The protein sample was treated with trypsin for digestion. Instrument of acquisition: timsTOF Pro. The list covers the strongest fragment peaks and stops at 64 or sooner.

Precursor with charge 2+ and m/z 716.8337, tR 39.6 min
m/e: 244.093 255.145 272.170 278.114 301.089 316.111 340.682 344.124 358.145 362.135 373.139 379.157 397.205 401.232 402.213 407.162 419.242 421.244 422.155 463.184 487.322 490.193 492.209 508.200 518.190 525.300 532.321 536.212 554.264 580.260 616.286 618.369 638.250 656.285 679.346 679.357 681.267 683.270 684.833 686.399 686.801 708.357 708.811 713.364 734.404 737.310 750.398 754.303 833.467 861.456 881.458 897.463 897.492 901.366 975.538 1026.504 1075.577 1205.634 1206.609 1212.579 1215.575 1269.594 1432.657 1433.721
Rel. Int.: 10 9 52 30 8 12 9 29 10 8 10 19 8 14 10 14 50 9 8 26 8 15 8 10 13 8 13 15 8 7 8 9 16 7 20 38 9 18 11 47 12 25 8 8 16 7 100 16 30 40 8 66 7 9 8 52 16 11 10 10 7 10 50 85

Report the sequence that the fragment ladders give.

For precursor m/z 716.8337 and charge 2+: neutral mass 1431.653 Da.

Series: y; read from: C-terminus; start: water plus a proton (19.018):
y2 272.170: +253.152 = a gap that may be P + R (this step gives no order)
y3 419.242: +147.072 = F
y4 532.321: +113.079 = L/I
y5 679.357: +147.036 = M(+15.99)
y6 750.398: +71.041 = A
y7 897.463: +147.065 = F
y8 1026.504: +129.041 = E
y 1212.579: +186.075 = a gap that may be W, or A + D, or E + G (this step gives no order)
y 1269.594: +57.015 = G
Going from the last y ion to the whole peptide (MH+): 163.07 = Y

For the b series, read from the N-terminus and start from a proton (1.007):
b 278.114: +277.107 = a gap that may be N + Y (this step gives no order)
b 407.162: +129.048 = E
b 683.270: +276.108 = a gap that may be E + F (this step gives no order)
b 754.303: +71.033 = A

Across the two ladders, b 278.114 to the complement of y 1212.579: 57.03 = G

These singly charged ions give only part of the sequence: YGGEEFAM[Oxidation]LF<253.152>. Mass does not tell L from I, so L stands for either.

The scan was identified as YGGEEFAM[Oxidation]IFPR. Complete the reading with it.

- PR: calculated 253.154, observed 253.152
The whole peptide comes to 1431.649 Da, against 1431.653 measured.

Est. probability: 99%
Assigned peaks:
272.170,y2
419.242,y3
532.321,y4
679.357,y5
750.398,y6
897.463,y7
1026.504,y8
1212.579,y10
1269.594,y11
278.114,b3
407.162,b4
683.270,b6
754.303,b7
255.145,y2-NH3
401.232,y3-H2O
402.213,y3-NH3
686.399,y6-CH4SO
833.467,y7-CH4SO
518.190,b5-H2O
684.833,precursor-CH4SO²⁺
1432.657,precursor
244.093,internal GGE
463.184,internal GEEF